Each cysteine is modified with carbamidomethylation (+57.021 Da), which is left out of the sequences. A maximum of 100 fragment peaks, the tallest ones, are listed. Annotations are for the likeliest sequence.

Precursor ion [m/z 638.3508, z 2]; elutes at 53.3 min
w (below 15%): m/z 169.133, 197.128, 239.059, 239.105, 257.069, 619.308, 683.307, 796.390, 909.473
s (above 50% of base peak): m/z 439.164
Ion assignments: 683.307: y5 | 796.390: y6 | 909.473: y7 | 619.308: y5-CH4SO
Possible peptides:
- VAPVILPEM[Oxidation]YK: 80%
Measured neutral mass: 1274.687 Da

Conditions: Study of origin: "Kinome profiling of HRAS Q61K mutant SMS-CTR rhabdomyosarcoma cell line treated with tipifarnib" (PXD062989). Taxonomy: Homo sapiens. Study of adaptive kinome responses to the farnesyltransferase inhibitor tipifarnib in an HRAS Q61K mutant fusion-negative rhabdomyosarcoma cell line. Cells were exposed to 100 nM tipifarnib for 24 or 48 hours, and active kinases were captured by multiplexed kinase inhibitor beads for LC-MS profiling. Conditions of this sample: strain: SMS-CTR; material: rhabdomyosarcoma cell line; genotype: HRAS Q61K mutant; extract: multiplexed kinase inhibitor bead enrichment. Enzyme: trypsin. Instrument used: Q Exactive HF. Fragmentation used: HCD.